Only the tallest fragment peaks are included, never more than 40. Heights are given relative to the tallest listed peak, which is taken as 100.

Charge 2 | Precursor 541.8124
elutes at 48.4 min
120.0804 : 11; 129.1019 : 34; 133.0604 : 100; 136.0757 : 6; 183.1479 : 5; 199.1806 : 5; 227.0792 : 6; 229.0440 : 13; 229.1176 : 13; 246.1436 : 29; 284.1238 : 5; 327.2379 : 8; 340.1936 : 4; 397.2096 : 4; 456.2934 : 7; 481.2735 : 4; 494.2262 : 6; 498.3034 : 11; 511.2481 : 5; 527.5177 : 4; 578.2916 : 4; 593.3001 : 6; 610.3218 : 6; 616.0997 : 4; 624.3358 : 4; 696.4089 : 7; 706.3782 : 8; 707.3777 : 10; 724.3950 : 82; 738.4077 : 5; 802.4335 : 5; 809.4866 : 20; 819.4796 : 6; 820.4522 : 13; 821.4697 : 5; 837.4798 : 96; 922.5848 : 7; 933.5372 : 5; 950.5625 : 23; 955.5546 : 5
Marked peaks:
133.0604 → y1
229.1176 → y2-NH3
246.1436 → y2
284.1238 → GPE internal
327.2379 → b3
397.2096 → GPEI internal
481.2735 → b5-NH3
498.3034 → b5
624.3358 → y6-H2O
724.3950 → b7
809.4866 → a8
820.4522 → b8-NH3
837.4798 → b8
933.5372 → b9-NH3
950.5625 → b9
Rank 1: KVVNGPEILN
Posterior probability: 99%
Next best: none close
Chemical formula: C48H83N13O15 | Calculated monoisotopic mass: 1081.6132 Da | Mass error: -2.7 ppm | Backbone bonds with an ion: 5 of 9 | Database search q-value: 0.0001 | Organism: Homo sapiens | Neutral mass: 1081.610 Da | Order taken from the database: K1-V3, N4-G5, P6-E7

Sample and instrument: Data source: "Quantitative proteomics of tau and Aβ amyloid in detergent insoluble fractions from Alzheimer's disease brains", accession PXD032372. The sample analysed here came from Homo sapiens. Sample details: material: frontal cortex; clinical group: Alzheimer's disease. Protease for the digest: Lys-N. Spectra from Orbitrap Eclipse, fragmentation method HCD.